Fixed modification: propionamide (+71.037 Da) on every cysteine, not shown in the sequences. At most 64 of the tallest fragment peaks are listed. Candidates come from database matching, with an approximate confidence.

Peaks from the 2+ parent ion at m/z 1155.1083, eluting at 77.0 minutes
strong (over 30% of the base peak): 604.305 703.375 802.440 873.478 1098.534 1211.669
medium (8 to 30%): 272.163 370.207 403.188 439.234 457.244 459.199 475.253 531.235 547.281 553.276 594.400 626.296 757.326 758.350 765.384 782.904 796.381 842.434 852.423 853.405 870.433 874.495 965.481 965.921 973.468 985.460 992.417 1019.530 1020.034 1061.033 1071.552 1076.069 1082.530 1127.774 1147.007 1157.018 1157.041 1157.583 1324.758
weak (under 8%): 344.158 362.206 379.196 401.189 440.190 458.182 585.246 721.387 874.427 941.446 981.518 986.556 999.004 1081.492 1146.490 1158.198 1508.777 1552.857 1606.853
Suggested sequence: SAIGQNADLDLPQIAVVGGQSAGK - 99%
Monoisotopic mass: 2308.2023 Da
Precursor mass error: -0.1 ppm
Intensity explained: 59%
Backbone bonds with an ion: 14 of 23
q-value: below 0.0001
From protein: Dynamin-1 (DNM1, Q05193)
Species: Homo sapiens
Peptide ends: one end was not made by the enzyme
Interpreted peaks: 604.31 y7, 703.38 y8, 1211.67 y13, 802.44 y9, 873.48 y10, 1098.53 b11, 1020.03 y21²⁺ 13C, 985.46 b10, 1076.07 y22²⁺, 842.43 a9, 852.42 b9-H2O, 1324.76 y14, 547.28 y6, 1019.53 y21²⁺, 553.28 b6-H2O, 457.24 b5, 870.43 b9, 370.21 AIGQ internal, 853.41 b9-NH3, 439.23 b5-H2O, 272.16 b3, 1552.86 y16, 362.21 y4, 986.56 y11, 344.16 GQSA internal, 1606.85 b16

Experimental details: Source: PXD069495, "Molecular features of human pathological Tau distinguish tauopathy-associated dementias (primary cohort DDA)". Organism: Homo sapiens. The enzyme used for digestion was trypsin. Mass spectrometer: timsTOF Pro.